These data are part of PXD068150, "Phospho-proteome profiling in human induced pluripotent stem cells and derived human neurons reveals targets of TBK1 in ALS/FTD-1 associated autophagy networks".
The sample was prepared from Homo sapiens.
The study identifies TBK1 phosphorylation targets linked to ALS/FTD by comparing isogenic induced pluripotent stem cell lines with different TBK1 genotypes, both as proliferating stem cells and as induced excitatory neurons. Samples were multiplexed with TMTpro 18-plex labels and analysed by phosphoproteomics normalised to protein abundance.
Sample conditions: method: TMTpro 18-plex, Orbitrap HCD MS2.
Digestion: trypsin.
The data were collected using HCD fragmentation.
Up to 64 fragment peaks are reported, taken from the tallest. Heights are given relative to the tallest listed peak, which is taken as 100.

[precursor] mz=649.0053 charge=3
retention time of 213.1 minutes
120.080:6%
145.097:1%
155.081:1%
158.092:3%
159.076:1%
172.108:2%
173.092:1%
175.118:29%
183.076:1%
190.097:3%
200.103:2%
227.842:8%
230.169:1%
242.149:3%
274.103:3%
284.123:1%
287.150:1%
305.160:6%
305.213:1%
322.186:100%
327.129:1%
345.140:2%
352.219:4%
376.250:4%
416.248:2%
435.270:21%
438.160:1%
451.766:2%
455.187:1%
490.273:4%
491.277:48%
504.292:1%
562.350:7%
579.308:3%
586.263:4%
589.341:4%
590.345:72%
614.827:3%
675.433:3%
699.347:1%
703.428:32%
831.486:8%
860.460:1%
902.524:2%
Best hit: [TMTpro]-ADVIQATGDAIC[Trioxidation]IFR 90%
PTMs: a TMTpro tag on the N-terminus and trioxidation on C12 | Precursor mass error: -0.3 ppm | Bonds covered: 11 of 14 | Measured neutral mass: 1943.994 Da | Order taken from the database: T7-A10
Fragment matches:
120.080:6% = Imm-F
145.097:1% = AT-CO internal
155.081:1% = AT-H2O internal
158.092:3% = y1-NH3
159.076:1% = TG internal
172.108:2% = QA-CO internal
173.092:1% = AT internal
175.118:29% = y1
183.076:1% = ?
190.097:3% = ?
200.103:2% = QA internal
227.842:8% = ?
230.169:1% = ?
242.149:3% = IQ internal
274.103:3% = TGD internal
284.123:1% = ?
287.150:1% = ?
305.160:6% = y2-NH3
305.213:1% = intact tag
322.186:100% = y2
327.129:1% = ?
345.140:2% = ATGD internal
352.219:4% = ?
376.250:4% = b1
416.248:2% = ?
435.270:21% = y3
438.160:1% = ?
451.766:2% = ?
455.187:1% = ?
490.273:4% = ?
491.277:48% = b2
504.292:1% = ?
562.350:7% = a3
579.308:3% = ?
586.263:4% = y4
589.341:4% = ?
590.345:72% = b3
614.827:3% = ?
675.433:3% = a4
699.347:1% = y5
703.428:32% = b4
831.486:8% = b5
860.460:1% = ?
902.524:2% = b6